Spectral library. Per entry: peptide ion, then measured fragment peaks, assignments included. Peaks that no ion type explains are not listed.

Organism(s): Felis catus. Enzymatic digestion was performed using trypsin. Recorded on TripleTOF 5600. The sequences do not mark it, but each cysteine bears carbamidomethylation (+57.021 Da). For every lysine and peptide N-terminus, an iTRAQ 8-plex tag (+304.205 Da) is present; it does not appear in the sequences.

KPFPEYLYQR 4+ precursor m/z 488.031
136.077/100% Imm-Y
175.122/18% y1
286.144/10% y2-NH3
305.212/47% cleaved tag
369.256/50% b1 2+
466.238/20% y3
491.327/12% b3 2+
579.318/14% y4
737.519/11% b1
742.375/18% y5
968.473/15% y7
Reliability: very high, 99%

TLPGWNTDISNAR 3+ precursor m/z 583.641
155.081/14% internal-PG
159.092/100% Imm-W
175.120/29% y1
201.122/6% internal-IS
216.098/10% internal-NT
229.129/12% y2-NH3
244.108/7% internal-GW
246.154/9% y2
343.175/8% y3-NH3
406.254/64% b1
430.202/8% y4-NH3
447.233/48% y4
491.346/27% a2
501.329/23% b2-H2O
519.343/64% b2
560.310/79% y5
673.409/30% b4
675.333/42% y6
776.382/21% y7
872.430/20% y8-H2O
873.389/13% y8-NH3
890.448/20% y8
Reliability: very high, 99%